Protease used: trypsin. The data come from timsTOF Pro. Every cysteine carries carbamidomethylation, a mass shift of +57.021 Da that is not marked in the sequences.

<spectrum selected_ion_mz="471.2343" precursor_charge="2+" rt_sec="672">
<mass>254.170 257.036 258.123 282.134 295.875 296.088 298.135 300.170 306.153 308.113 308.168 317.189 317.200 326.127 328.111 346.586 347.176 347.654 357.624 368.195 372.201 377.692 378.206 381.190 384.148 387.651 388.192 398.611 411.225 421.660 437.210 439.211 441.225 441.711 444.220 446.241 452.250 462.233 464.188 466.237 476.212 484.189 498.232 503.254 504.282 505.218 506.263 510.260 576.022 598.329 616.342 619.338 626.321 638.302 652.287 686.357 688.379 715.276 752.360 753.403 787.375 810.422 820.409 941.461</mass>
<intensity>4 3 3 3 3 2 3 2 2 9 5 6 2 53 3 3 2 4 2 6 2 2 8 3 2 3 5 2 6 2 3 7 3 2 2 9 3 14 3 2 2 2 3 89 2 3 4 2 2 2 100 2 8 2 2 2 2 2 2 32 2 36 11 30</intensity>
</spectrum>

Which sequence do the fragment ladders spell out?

The precursor at m/z 471.2343, charge 2+, has a neutral mass of 940.454 Da.

For the y series, read from the C-terminus and start from water plus a proton (19.018):
y ion 317.189: +298.171 = a gap, not read here
y ion 446.241: +129.052 = E
y ion 503.254: +57.013 = G
y ion 616.342: +113.088 = L/I
y ion 753.403: +137.061 = H
y ion 810.422: +57.019 = G
MH+ minus the last y ion: 131.04 = M

b-ion ladder, read starting at the N-terminus, from a single proton (1.007):
b ion 326.127: +325.120 = a gap, not read here
b ion 439.211: +113.084 = L/I

What the steps support is MGHLGE[298.171 Da]; they leave the rest open. Mass does not tell L from I, so L stands for either.

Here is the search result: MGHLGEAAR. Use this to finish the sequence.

AAR weighs 298.175, for the gap of 298.171.
Peptide mass: 940.455 Da (calculated).

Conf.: 99%
Annotation:
  616.342 y6
  503.254 y5
  326.127 b3
  810.422 y8
  753.403 y7
  941.461 p
  462.233 p-H2O++
  308.113 b3-H2O
  446.241 y4
  439.211 b4
  317.189 y3
  368.195 y7-H2O++
  298.135 a3
  598.329 y6-H2O
  300.170 y3-NH3